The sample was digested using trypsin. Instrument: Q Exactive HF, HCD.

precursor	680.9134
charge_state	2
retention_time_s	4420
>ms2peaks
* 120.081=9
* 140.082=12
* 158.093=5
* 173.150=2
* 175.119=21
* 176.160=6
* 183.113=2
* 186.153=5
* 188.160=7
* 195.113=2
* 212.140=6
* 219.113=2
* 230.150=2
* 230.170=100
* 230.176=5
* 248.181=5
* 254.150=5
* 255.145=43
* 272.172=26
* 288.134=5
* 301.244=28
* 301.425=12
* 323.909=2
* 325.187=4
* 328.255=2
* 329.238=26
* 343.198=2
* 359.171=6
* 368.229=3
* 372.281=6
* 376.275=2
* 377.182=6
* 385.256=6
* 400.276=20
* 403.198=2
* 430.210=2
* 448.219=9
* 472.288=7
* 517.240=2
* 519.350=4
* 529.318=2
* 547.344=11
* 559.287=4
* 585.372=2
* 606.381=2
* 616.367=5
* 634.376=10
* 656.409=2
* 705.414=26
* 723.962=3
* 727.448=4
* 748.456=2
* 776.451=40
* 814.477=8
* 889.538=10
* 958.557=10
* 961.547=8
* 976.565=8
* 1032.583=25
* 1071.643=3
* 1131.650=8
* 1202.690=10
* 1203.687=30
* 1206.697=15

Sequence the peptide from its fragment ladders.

A neutral mass of 1359.812 Da follows from the precursor at m/z 680.9134 with charge 2+.

From the C-terminus, the y series, with water plus one proton (19.018) as its origin:
y1 175.119: +156.101 = R
y2 272.172: +97.053 = P
y3 385.256: +113.084 = L/I
y4 472.288: +87.032 = S
y5 585.372: +113.084 = L/I
y6 656.409: +71.037 = A
y7 727.448: +71.039 = A
y8 814.477: +87.029 = S
y9 961.547: +147.070 = F
y10 1032.583: +71.036 = A
Whole peptide (MH+) minus the last y ion: 328.24 = V with the terminal +229.16

b series, read from the N-terminus, starting from a proton (1.007):
b1 329.238: +328.231 = V with the terminal +229.16
b2 400.276: +71.038 = A
b3 547.344: +147.068 = F
b4 634.376: +87.032 = S
b5 705.414: +71.038 = A
b6 776.451: +71.037 = A
b7 889.538: +113.087 = L/I
b8 976.565: +87.027 = S
The last b ion falls 366.24 short of MH+ minus water, which corresponds to residues not identified by this step

Match: [+229.1629]-VAFSAALSLPR, calculated mass 1359.808 Da. Caveat: nothing in these steps tells L from I.

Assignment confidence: very high
Marked peaks: 175.119 y(1), 272.172 y(2), 385.256 y(3), 472.288 y(4), 585.372 y(5), 656.409 y(6), 727.448 y(7), 814.477 y(8), 961.547 y(9), 1032.583 y(10), 329.238 b(1), 400.276 b(2), 547.344 b(3), 634.376 b(4), 705.414 b(5), 776.451 b(6), 889.538 b(7), 976.565 b(8), 158.093 y(1)-NH3, 255.145 y(2)-NH3, 368.229 y(3)-NH3, 616.367 b(4)-H2O, 958.557 b(8)-H2O, 1071.643 b(9)-H2O, 301.244 a(1), 372.281 a(2), 519.350 a(3), 606.381 a(4), 748.456 a(6), 219.113 internal AF, 343.198 internal SAAL, 377.182 internal AFSA, 120.081 Imm-F, 230.170 tag ion